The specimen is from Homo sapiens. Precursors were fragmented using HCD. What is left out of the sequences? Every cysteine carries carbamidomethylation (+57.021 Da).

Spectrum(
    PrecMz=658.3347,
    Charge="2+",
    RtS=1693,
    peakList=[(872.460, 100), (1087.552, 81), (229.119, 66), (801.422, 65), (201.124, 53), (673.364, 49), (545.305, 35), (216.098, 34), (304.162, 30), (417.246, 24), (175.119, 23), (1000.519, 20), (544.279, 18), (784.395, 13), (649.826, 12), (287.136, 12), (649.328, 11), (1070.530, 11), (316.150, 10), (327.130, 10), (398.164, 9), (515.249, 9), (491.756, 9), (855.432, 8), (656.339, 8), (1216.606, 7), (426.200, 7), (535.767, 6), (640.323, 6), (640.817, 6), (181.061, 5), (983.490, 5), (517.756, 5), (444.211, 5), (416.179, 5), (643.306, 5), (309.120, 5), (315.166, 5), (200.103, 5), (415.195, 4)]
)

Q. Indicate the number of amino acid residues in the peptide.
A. The peptide has 11 residues.

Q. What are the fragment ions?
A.
| m/z | ion |
|---|---|
| 175.12 | y_1 |
| 200.10 | int. QA |
| 201.12 | a_2 |
| 216.10 | int. SQ |
| 229.12 | b_2 |
| 287.14 | y_2-NH3 |
| 304.16 | y_2 |
| 316.15 | b_3 |
| 415.20 | int. SQAQ |
| 416.18 | int. ESQA |
| 417.25 | y_3 |
| 426.20 | b_4-H2O |
| 444.21 | b_4 |
| 491.76 | y_8-H2O++ |
| 515.25 | b_5 |
| 535.77 | y_9-NH3++ |
| 544.28 | y_9++ |
| 545.31 | y_4 |
| 643.31 | b_6 |
| 649.33 | precursor-H2O++ |
| 649.83 | precursor-NH3++ |
| 656.34 | y_5-NH3 |
| 673.36 | y_5 |
| 784.40 | y_6-NH3 |
| 801.42 | y_6 |
| 855.43 | y_7-NH3 |
| 872.46 | y_7 |
| 983.49 | y_8-NH3 |
| 1000.52 | y_8 |
| 1070.53 | y_9-NH3 |
| 1087.55 | y_9 |

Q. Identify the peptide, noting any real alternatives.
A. VESQAQQQLER
Match confidence: high, 99%

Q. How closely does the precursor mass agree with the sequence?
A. Taking 658.3337 as the calculated m/z, the error equals +1.6 ppm.

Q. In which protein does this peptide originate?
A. Voltage-dependent L-type calcium channel subunit beta-3 (CACNB3, P54284), residues 44 to 54.

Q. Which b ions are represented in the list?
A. b2, b3, b4, b5 and b6.